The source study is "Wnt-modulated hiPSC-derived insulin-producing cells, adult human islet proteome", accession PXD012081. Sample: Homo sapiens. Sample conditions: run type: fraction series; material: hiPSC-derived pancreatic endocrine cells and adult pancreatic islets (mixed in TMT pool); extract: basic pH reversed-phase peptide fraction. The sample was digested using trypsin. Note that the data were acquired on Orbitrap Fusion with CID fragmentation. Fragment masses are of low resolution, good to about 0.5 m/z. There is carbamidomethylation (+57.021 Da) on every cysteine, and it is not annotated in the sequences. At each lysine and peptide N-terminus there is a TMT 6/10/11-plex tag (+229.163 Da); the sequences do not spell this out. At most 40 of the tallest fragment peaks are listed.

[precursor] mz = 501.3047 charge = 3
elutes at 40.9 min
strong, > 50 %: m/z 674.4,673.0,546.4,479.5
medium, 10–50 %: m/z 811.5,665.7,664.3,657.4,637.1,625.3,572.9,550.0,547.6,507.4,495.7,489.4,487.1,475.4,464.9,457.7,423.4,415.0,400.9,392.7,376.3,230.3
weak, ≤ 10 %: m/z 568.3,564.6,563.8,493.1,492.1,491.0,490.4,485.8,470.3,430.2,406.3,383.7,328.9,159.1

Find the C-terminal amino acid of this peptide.
K, that is, lysine.

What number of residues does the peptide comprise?
Residues: 9.

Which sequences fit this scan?
RAQGWQGLK
Conf.: 99%

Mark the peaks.
* 376.3 = y1
* 489.4 = y2
* 546.4 = y3
* 674.4 = y4
* 415.0 = b5 2+
* 507.4 = b7 2+
* 563.8 = b8 2+
* 568.3 = b3-NH3
* 495.7 = p-H2O 3+
* 159.1 = immonium W
* 490.4 = y2 13C
* 547.6 = y3 13C